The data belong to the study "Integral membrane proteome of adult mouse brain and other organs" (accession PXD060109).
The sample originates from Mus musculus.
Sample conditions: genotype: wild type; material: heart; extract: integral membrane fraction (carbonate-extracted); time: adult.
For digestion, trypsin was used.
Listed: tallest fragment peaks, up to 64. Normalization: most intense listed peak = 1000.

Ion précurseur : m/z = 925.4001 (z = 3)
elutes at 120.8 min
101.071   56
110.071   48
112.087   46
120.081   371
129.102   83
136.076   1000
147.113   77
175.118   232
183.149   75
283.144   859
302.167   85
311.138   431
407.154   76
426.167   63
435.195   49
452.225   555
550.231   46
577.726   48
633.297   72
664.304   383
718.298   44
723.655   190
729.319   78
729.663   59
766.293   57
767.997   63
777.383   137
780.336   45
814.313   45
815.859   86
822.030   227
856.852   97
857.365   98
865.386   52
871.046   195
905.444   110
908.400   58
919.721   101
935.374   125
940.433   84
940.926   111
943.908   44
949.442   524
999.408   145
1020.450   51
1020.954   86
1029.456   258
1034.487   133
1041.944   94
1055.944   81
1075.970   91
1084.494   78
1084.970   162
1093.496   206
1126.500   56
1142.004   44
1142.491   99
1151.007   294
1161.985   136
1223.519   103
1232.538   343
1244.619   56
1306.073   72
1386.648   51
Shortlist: no reliable match
Precursor neutral mass: 2773.178 Da